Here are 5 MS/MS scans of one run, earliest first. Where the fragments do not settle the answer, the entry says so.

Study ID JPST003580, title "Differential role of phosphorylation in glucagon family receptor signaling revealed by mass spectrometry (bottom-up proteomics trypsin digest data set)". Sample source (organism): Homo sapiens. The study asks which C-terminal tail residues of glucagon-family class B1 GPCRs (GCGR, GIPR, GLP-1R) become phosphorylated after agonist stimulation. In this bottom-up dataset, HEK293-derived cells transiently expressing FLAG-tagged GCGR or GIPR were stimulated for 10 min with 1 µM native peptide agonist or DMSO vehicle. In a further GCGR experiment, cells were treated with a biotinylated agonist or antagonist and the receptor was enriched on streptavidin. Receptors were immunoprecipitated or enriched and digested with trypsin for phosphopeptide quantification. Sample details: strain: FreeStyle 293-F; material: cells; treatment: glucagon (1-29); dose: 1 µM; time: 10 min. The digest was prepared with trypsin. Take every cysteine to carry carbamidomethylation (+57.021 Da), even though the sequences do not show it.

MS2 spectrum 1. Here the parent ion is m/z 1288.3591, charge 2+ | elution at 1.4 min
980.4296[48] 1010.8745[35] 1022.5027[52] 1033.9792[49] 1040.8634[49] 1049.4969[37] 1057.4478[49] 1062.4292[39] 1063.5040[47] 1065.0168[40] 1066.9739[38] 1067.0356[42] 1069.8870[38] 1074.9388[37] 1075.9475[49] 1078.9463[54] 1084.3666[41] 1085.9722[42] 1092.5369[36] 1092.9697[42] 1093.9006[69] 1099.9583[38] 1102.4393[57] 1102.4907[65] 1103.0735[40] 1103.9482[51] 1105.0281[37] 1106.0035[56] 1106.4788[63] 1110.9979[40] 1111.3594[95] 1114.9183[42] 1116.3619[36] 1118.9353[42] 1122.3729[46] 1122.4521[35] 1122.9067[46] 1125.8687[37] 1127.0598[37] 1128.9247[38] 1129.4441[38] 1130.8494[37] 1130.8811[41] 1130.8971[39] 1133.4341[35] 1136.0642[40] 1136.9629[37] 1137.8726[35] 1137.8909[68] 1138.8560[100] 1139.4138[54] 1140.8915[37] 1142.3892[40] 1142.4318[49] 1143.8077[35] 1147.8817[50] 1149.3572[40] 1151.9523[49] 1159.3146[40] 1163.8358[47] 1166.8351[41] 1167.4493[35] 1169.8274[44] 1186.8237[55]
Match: none found
Measured neutral mass: 2574.704 Da

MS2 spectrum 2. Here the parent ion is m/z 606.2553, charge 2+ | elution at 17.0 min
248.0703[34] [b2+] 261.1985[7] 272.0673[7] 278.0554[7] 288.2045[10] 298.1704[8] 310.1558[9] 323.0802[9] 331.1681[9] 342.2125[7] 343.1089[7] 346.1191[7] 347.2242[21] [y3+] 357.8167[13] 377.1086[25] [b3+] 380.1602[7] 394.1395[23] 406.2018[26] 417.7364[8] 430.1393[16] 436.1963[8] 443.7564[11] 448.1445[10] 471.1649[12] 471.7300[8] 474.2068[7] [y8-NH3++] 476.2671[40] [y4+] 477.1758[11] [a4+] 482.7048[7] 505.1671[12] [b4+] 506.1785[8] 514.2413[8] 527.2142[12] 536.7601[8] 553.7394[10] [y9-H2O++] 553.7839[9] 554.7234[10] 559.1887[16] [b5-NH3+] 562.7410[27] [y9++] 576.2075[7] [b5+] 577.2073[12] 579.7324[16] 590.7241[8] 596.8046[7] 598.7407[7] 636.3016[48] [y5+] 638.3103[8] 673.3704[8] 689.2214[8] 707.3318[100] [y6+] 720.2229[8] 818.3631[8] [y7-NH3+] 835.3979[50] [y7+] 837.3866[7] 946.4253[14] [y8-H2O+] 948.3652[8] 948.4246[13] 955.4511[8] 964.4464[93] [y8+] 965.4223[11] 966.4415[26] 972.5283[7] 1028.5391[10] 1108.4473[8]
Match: SCEQACESLK [confident]
PTMs: only the fixed ones; Cleavages seen: 7 of 9; Measured neutral mass: 1210.496 Da

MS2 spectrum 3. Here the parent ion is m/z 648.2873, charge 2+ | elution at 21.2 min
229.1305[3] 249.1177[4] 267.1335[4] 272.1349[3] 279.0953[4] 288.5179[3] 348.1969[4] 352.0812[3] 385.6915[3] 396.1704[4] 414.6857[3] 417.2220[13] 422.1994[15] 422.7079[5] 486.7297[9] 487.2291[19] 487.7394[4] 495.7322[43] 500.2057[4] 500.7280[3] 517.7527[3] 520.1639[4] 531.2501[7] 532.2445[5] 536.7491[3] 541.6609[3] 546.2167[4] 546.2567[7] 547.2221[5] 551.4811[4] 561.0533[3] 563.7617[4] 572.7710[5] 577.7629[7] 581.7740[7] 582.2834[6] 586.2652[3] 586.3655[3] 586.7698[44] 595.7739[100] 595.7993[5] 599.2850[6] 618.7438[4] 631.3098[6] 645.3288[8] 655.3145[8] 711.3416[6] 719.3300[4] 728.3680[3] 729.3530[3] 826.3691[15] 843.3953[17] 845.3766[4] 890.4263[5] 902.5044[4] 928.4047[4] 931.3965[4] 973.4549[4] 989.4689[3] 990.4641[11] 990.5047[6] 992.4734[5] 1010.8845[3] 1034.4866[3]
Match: none found
Measured neutral mass: 1294.560 Da

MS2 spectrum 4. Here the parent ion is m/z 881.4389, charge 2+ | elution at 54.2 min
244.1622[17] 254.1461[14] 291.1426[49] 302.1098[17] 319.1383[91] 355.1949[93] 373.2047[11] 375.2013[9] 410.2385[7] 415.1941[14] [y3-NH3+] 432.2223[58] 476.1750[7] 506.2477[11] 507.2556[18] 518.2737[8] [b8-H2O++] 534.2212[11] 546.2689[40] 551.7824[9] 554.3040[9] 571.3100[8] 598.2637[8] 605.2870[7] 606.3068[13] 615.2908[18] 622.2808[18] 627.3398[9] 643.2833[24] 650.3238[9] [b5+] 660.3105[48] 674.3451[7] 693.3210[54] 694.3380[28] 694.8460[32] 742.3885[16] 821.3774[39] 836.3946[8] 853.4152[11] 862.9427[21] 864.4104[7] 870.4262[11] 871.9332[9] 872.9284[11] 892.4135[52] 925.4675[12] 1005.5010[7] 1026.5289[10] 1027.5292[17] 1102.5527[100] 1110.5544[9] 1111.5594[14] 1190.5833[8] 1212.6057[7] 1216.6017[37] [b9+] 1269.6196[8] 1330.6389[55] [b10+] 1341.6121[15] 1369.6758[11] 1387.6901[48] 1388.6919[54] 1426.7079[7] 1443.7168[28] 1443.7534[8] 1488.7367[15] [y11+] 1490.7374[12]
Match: LCFKTQKFYNQER [probable]
PTMs: only the fixed ones; Cleavages seen: 4 of 12; Measured neutral mass: 1760.863 Da

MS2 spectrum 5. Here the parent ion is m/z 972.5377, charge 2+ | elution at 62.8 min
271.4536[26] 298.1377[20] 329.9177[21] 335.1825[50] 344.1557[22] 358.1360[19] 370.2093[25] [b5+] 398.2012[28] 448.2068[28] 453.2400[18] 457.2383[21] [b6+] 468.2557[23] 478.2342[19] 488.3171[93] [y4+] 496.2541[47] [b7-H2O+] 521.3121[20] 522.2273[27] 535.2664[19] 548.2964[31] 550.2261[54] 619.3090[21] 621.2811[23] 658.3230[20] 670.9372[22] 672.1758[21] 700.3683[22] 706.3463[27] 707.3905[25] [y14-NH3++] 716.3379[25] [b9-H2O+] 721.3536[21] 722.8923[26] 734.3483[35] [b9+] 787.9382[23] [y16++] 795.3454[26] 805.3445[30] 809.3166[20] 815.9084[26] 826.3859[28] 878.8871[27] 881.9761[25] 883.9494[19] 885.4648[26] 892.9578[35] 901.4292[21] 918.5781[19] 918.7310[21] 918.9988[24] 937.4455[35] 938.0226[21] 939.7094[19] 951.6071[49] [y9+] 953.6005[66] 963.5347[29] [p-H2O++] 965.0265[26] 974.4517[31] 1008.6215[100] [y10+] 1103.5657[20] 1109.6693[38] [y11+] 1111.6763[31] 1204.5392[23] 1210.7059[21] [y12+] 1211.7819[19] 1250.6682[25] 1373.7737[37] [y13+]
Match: ALGGASGGYTTGPGPLVSLLR [probable]
PTMs: none; Cleavages seen: 8 of 20; Measured neutral mass: 1943.061 Da